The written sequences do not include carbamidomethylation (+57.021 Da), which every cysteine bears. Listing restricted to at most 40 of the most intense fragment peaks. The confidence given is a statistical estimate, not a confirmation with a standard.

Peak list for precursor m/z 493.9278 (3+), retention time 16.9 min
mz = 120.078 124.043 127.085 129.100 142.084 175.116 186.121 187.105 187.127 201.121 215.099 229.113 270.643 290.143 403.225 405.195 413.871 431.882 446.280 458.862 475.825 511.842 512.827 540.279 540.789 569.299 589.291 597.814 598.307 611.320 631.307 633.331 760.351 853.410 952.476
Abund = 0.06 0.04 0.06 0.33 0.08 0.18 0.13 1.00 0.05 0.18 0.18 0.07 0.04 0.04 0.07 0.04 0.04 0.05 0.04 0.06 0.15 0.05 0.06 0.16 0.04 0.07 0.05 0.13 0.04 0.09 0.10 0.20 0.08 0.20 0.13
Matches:
1. DVAGGKVNQAHLDR, confident, 99%
Molecular formula: C61H102N22O21
Theoretical neutral mass: 1478.7590 Da
Mass error: +1.7 ppm
Intensity explained: 69%
Marked peaks: {"175.116": "y1", "290.143": "y2", "403.225": "y3", "540.279": "y4", "270.643": "y4²⁺", "611.320": "y5", "853.410": "y7", "952.476": "y8", "540.789": "y9²⁺", "569.299": "y10²⁺", "597.814": "y11²⁺", "633.331": "y12²⁺", "215.099": "b2", "589.291": "y11-NH3²⁺", "187.105": "a2", "186.121": "internal-GK", "201.121": "internal-LD-CO", "229.113": "internal-LD"}

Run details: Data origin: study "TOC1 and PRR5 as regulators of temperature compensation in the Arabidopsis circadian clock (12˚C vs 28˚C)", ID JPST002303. Organism: Arabidopsis thaliana. The proteins underwent trypsin digestion. Spectra from Orbitrap Exploris 480, fragmentation method HCD.